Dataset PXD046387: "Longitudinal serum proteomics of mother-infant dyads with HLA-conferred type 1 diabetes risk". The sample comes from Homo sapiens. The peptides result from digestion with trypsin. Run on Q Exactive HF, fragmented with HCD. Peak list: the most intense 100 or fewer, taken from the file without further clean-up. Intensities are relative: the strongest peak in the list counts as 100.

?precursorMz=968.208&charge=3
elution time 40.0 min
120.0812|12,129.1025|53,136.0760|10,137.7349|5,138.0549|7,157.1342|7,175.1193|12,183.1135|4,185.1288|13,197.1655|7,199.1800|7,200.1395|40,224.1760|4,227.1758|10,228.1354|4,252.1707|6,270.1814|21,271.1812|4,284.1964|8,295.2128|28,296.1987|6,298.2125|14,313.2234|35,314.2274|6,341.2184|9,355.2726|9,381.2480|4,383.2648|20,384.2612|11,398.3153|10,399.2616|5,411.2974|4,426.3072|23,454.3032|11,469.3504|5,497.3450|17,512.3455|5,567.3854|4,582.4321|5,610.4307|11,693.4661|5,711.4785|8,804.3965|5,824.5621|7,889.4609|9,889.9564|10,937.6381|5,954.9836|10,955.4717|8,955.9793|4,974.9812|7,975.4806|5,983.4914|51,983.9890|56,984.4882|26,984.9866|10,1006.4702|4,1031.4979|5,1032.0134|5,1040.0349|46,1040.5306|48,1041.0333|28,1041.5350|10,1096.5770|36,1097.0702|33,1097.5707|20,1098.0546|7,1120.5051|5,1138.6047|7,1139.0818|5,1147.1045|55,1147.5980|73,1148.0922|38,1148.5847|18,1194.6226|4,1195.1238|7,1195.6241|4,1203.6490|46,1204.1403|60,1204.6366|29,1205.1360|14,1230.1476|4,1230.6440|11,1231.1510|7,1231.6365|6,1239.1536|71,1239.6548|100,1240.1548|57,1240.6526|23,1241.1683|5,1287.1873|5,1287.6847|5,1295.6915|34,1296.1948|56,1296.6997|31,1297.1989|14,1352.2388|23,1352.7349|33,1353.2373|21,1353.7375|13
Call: AKLIALTLLGMGLALFRNHQSSYQTR (prob. 99%)
Molecular formula: C130H216N38O35S
Calculated mass: 2901.6011 Da
Bond coverage: 14 of 25
Protein: Serum paraoxonase/arylesterase 1 (PON1, P27169)
Residues: 2-27
Species: Homo sapiens
Observed mass: 2901.602 Da
Assignments: y1 at 175.12, y8 at 1006.47, y9 at 1120.51, y13++ at 804.40, y15++ at 889.46, y16++ at 954.98, y17++ at 983.49, y18++ at 1040.03, y19++ at 1096.58, y20++ at 1147.10, y21++ at 1203.65, y22++ at 1239.15, y23++ at 1295.69, y24++ at 1352.24, b2 at 200.14, b3 at 313.22, b4 at 426.31, b5 at 497.35, b6 at 610.43, b7 at 711.48, b8 at 824.56, b9 at 937.64, y17-NH3++ at 974.98, y21-H2O++ at 1194.62, y21-NH3++ at 1195.12, y22-H2O++ at 1230.15, y22-NH3++ at 1230.64, y23-NH3++ at 1287.19, b2-NH3 at 183.11, b3-H2O at 295.21, b3-NH3 at 296.20, b7-H2O at 693.47, a4 at 398.32, a5 at 469.35, a6 at 582.43, int. IA-CO at 157.13, int. IA at 185.13, int. LI-CO at 199.18, int. LI at 227.18, int. LLG at 284.20, int. LIA at 298.21, int. KLI at 355.27, int. IALT at 399.26, int. LIAL at 411.30, F immonium at 120.08, Y immonium at 136.08, b3 M+1 at 314.23, y15++ M+1 at 889.96, y17-NH3++ M+1 at 975.48, y17++ M+1 at 983.99, y17++ M+2 at 984.49, y17++ M+3 at 984.99, y18++ M+1 at 1040.53, y18++ M+2 at 1041.03, y18++ M+3 at 1041.54, y19++ M+1 at 1097.07, y19++ M+2 at 1097.57, y20++ M+1 at 1147.60, y20++ M+2 at 1148.09, y20++ M+3 at 1148.58, y21-NH3++ M+1 at 1195.62, y21++ M+1 at 1204.14, y21++ M+2 at 1204.64, y21++ M+3 at 1205.14, y22-NH3++ M+1 at 1231.15, y22++ M+1 at 1239.65, y22++ M+2 at 1240.15, y22++ M+3 at 1240.65, y23-NH3++ M+1 at 1287.68, y23++ M+1 at 1296.19, y23++ M+2 at 1296.70, y23++ M+3 at 1297.20, y24++ M+1 at 1352.73, y24++ M+2 at 1353.24, y24++ M+3 at 1353.74